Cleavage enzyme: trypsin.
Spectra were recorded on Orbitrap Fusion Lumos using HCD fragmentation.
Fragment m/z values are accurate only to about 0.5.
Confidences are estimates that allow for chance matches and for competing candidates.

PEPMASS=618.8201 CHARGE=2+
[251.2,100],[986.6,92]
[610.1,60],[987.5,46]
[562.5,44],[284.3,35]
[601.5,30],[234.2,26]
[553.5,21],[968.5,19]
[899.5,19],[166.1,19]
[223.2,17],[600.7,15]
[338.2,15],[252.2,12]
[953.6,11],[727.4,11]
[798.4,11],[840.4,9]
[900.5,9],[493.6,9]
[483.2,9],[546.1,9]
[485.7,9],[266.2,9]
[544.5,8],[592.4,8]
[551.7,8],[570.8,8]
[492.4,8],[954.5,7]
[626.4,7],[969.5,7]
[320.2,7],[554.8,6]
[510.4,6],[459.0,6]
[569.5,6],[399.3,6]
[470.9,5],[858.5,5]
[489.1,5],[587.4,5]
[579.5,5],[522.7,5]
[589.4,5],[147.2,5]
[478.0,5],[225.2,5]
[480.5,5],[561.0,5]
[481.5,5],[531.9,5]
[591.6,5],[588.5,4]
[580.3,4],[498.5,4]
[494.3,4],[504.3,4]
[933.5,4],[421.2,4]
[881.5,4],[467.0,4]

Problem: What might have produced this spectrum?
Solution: LHSTATGGIDHK (confidence 99%)

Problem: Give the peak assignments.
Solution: y1 (147.2), y2 (284.3), y3 (399.3), y5 (569.5), y6 (626.4), y7 (727.4), y8 (798.4), y9 (899.5), y10 (986.6), y11²⁺ (562.5), b2 (251.2), b3 (338.2), b5 (510.4), b10 (953.6), b11²⁺ (546.1), y2-H2O (266.2), y9-H2O (881.5), y10-H2O (968.5), y11-H2O²⁺ (553.5), b2-NH3 (234.2), b3-H2O (320.2), b4-H2O (421.2), b5-H2O (492.4), a2 (223.2), p-H2O²⁺ (610.1), y9 M+1 (900.5), b10 M+1 (954.5), y10 M+1 (987.5)